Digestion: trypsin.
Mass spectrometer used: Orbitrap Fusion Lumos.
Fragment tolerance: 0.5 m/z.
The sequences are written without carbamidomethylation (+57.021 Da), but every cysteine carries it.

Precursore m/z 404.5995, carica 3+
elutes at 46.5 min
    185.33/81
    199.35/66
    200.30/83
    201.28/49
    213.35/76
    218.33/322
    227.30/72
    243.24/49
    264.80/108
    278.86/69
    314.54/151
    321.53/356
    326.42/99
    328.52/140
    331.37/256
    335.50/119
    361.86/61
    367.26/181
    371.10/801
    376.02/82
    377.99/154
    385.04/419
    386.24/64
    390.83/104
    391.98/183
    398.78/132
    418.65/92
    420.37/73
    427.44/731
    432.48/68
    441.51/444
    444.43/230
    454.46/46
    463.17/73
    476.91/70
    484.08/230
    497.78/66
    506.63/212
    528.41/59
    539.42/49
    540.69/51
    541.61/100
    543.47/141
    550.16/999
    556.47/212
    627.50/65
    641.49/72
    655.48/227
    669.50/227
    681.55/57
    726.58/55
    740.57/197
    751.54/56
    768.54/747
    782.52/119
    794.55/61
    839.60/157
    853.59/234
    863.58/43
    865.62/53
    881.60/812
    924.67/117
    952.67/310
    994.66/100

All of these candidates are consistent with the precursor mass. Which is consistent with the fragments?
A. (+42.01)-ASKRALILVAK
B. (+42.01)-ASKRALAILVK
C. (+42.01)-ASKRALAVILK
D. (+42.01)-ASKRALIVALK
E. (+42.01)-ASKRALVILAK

E fits best.

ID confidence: confident, 99%
Interpreted peaks: y2-H2O at 200.30, y2 at 218.33, b4^2 at 243.24, b5^2 at 278.86, y3 at 331.37, b6^2 at 335.50, y10^3 at 367.26, b7-H2O^2 at 376.02, b7^2 at 385.04, parent-H2O^3 at 398.78, b8-H2O^2 at 432.48, b8^2 at 441.51, y4 at 444.43, y9^2 at 506.63, b5-NH3 at 539.42, y5 at 543.47, y10^2 at 550.16, b5 at 556.47, b6 at 669.50, b7-NH3 at 751.54, b7 at 768.54, b8 at 881.60, b9 at 994.66